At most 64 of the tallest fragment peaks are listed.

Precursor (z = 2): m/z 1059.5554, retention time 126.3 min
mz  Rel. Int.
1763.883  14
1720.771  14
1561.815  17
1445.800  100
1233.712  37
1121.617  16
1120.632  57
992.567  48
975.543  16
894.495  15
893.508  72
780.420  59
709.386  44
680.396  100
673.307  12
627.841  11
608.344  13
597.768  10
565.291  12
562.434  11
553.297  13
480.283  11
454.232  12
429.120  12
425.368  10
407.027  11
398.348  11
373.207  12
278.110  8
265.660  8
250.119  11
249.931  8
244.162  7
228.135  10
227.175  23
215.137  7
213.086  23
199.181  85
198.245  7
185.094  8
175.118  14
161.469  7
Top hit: LLESDDPDLQVLATQSFVK (high, 99%)
Bonds covered: 10 of 18
From protein: EFR3 (MEDL_44785, A0A8S3TLF2)
Organism: Mytilus edulis
Order not shown by the fragments: E3-D6, P7-D8, S16-K19
Marked peaks: {"480.283": "y4", "608.344": "y5", "709.386": "y6", "780.420": "y7", "893.508": "y8", "992.567": "y9", "1120.632": "y10", "1233.712": "y11", "1445.800": "y13", "227.175": "b2", "673.307": "b6", "975.543": "y9-NH3", "199.181": "a2", "185.094": "int(DP-CO)", "213.086": "int(DP)", "228.135": "int(QV)", "454.232": "int(PDLQ)", "553.297": "int(PDLQV)"}

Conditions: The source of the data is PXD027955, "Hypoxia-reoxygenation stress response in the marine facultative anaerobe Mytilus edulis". The sample under study is from Mytilus edulis. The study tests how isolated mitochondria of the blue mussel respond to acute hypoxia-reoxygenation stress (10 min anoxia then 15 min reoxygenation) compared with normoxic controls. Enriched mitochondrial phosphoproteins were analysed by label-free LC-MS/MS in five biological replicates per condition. Conditions of this sample: material: digestive gland mitochondria; extract: phosphoprotein enrichment; treatment: normoxic control. Protein digestion was performed with trypsin. Instrument of acquisition: Q Exactive.